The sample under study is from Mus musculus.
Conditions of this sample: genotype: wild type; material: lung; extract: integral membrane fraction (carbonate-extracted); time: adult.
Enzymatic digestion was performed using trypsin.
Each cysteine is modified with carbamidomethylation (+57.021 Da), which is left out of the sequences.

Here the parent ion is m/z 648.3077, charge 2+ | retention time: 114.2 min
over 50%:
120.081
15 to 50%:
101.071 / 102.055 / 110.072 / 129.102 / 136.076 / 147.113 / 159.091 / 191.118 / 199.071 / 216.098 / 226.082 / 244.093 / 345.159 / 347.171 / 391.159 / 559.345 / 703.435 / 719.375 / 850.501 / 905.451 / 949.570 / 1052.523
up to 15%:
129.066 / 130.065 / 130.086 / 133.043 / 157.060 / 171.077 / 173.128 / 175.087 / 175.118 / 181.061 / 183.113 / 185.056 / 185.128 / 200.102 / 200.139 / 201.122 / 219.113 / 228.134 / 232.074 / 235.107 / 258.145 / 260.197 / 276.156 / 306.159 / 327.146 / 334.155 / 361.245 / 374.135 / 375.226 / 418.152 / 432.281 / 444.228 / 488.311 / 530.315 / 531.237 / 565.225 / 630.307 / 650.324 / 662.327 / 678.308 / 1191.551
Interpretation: NEFWCALVEK
Confidence in the match: very strong
Chemical formula: C59H86N14O17S
Theoretical neutral mass: 1294.6016 Da
Backbone bonds with an ion: 8 of 9
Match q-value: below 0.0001
From protein: Calpain-5 (Capn5, O08688)
Position in protein: 156-165
Taxon: Mus musculus
Precursor neutral mass: 1294.601 Da
Marked peaks: 120.081 imm(F) | 216.098 a2+ | 244.093 b2+ | 719.375 y6+ | 905.451 y7+ | 129.102 y1-H2O+ | 159.091 imm(W) | 147.113 y1+ | 1052.523 y8+ | 391.159 b3+ | 102.055 imm(E) | 226.082 b2-H2O+ | 345.159 internal CAL | 559.345 y5+ | 375.226 y3+ | 130.086 y1-NH3+ | 258.145 y2-H2O+ | 276.156 y2+ | 488.311 y4+ | 531.237 internal WCAL | 418.152 internal WCA | 444.228 y7-H2O++ | 232.074 internal CA | 306.159 internal FW-CO | 565.225 internal FWCA | 334.155 internal FW | 374.135 b3-NH3+ | 133.043 imm(C(cam)) | 185.128 internal AL
Further peaks fit a co-eluting peptide: FAQVFGTLATLK, 2+, precursor 648.37. Ions: 219.113 b2+ | 260.197 y2+ | 347.171 b3+ | 361.245 y3+ | 432.281 y4+ | 703.435 y7+ | 850.501 y8+ | 949.570 y9+